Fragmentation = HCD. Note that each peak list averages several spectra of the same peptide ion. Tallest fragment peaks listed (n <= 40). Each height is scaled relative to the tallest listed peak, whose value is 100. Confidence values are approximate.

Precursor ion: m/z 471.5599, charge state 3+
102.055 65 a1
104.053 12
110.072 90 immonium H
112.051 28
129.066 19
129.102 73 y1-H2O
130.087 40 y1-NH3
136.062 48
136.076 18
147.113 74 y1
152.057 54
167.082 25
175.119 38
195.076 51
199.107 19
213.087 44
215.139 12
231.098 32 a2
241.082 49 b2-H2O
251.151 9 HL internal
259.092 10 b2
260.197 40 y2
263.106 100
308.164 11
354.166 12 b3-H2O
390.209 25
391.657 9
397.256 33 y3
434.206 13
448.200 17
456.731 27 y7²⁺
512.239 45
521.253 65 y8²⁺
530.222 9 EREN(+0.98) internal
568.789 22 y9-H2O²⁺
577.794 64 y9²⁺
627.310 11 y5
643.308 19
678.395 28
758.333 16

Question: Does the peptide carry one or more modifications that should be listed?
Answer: Affirmative: deamidation on N7 and deamidation on N8.

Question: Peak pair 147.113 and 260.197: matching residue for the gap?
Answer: That is a gap of 113.084, so it matches leucine or isoleucine (L/I) (residue mass 113.084).

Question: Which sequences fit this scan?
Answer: EELEREN(+0.98)N(+0.98)HLK
P(correct): 0.99

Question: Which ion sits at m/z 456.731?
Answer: That's y7²⁺ at m/z 456.731, in other words the last 7 residues (RENNHLK), charge 2+.

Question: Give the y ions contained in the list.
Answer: y1, y2, y3, y5, y7, y8 and y9.

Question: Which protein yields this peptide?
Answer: Cell division protein ZapB (zapB, P0AF36), residues 51 to 61.